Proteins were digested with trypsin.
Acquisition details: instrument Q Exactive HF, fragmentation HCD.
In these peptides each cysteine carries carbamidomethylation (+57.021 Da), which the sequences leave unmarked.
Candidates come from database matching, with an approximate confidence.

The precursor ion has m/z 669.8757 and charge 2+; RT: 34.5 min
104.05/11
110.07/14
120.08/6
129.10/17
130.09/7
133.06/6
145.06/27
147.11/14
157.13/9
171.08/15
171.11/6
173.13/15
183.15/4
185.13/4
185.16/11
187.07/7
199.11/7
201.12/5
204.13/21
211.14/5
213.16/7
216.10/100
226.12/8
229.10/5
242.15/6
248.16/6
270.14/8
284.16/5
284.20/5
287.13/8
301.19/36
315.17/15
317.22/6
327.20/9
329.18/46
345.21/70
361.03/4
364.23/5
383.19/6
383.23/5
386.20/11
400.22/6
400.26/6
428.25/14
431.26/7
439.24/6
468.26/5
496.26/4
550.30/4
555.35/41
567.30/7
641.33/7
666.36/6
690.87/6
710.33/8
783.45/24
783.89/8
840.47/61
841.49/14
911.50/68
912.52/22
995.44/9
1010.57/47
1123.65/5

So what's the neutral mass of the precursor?
That works out to 1337.737 Da: (m/z − 1.00728) × 2.

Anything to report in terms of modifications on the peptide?
No.

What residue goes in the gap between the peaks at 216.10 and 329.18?
For a gap of 113.08, the match is leucine or isoleucine (L/I), with residue mass 113.08.

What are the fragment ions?
216.10,b(3)
345.21,y(3)
911.50,y(9)
840.47,y(8)
1010.57,y(10)
329.18,b(4)
555.35,y(5)
301.19,a(4)
145.06,b(2)
783.45,y(7)
129.10,y(1)-H2O
147.11,y(1)
428.25,b(5)
185.16,internal IV-CO
104.05,imm M
157.13,internal AI-CO
327.20,y(3)-H2O
226.12,internal AGP
130.09,y(1)-NH3
213.16,internal IV
199.11,internal PT
171.11,internal VA
439.24,internal PMPL
242.15,internal GAI
248.16,y(2)
400.26,a(5)
211.14,internal PL
284.20,internal AIV
1123.65,y(11)
229.10,internal PM
185.13,internal AI
183.15,internal PL-CO

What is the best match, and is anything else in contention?
SGAIVAGPMPLPTK
Confidence: 99%
Looks chimeric with: LIHGECMATVGEVGNSEHNLVNIGK/4 at m/z 670.33, with y(2) 204.13, y(3) 317.22, b(3) 364.23, y(4) 431.26, b(5) 550.30, b(6) 710.33